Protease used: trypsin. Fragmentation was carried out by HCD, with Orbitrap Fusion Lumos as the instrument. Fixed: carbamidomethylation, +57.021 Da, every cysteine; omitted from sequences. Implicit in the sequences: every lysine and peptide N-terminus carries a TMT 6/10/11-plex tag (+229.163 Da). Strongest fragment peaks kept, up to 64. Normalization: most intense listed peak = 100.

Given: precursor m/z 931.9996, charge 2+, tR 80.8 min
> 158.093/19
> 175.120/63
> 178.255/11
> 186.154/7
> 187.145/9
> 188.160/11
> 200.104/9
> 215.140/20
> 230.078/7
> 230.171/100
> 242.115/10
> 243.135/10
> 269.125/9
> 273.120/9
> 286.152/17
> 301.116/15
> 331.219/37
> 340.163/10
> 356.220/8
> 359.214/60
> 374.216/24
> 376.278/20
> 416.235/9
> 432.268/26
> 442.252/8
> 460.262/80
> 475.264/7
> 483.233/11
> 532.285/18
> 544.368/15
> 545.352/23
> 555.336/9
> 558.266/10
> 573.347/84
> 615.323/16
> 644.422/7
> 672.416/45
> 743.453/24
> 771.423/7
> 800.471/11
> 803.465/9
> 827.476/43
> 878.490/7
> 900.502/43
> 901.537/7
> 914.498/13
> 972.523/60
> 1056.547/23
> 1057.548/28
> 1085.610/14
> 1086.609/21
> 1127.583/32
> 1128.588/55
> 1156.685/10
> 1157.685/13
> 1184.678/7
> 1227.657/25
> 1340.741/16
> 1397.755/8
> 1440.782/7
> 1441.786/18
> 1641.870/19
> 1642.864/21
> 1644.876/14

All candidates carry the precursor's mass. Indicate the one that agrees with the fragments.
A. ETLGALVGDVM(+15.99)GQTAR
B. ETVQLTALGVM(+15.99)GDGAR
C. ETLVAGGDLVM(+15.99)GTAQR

ETLVAGGDLVM(+15.99)GTAQR, candidate C. b and y ions with a match: 8 for A, 5 for B and 13 for C.

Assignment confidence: almost certain
Annotated peaks:
158.09: y1-NH3
175.12: y1
187.15: int. TL-CO
200.10: int. AQ
215.14: int. TL
230.08: int. GGD
230.17: intact tag
286.15: y2-NH3
301.12: int. AGGD
331.22: a1
359.21: b1
374.22: y3
432.27: a2
442.25: b2-H2O
460.26: b2
475.26: y4
532.29: y5
545.35: a3
555.34: b3-H2O
573.35: b3
615.32: y6-CH4SO
644.42: a4
672.42: b4
743.45: b5
800.47: b6
827.48: y8-CH4SO
972.52: b8
1056.55: y11-CH4SO
1057.55: y11-CH4SO isotope
1085.61: b9
1127.58: y12-CH4SO
1156.69: a10
1157.69: a10 isotope
1184.68: b10
1440.78: y15-CH4SO